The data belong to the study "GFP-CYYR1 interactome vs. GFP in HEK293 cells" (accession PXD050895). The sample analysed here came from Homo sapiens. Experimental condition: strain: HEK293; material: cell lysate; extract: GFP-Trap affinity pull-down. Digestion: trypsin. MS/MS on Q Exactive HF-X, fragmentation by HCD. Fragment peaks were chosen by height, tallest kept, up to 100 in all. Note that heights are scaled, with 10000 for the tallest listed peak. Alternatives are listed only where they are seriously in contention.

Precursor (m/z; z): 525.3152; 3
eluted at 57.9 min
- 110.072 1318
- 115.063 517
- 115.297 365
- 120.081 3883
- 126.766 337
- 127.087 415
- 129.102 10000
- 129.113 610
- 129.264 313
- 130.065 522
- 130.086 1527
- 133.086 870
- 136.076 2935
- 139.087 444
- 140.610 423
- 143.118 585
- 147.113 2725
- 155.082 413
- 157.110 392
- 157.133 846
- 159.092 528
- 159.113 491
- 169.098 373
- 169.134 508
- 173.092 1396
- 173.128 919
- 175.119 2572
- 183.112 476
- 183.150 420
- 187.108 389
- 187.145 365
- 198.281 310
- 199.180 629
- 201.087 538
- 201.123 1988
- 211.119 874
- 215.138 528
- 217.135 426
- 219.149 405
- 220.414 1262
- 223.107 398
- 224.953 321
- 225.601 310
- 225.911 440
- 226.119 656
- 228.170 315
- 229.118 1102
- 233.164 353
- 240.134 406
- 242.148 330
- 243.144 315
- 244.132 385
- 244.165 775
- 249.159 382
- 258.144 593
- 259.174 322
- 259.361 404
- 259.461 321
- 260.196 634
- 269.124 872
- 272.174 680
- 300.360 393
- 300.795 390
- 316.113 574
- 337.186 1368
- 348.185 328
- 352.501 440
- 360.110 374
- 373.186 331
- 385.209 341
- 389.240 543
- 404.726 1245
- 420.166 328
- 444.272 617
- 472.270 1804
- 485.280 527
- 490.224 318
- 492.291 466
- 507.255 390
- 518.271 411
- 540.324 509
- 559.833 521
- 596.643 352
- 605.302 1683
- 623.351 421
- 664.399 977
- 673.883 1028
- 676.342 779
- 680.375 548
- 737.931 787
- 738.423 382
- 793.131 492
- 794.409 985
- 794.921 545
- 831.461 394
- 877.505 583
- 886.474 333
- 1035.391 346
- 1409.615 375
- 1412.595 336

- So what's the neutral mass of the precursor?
  Take the m/z, subtract 1.00728, multiply what remains by 3, and you get 1572.924 Da.

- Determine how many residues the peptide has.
  Its length is 13 residues.

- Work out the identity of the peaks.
  imm(F) = 120.081 | y1-H2O = 129.102 | y1-NH3 = 130.086 | y1 = 147.113 | b2 = 228.170 | y2-H2O = 258.144 | y4++ = 259.174 | y3 = 389.240 | y12+++ = 492.291 | y9++ = 559.833 | y5 = 664.399 | y11++ = 673.883 | y12++ = 737.931 | y7 = 877.505

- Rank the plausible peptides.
  VKDILQNVFKLEK
Match confidence: 0.99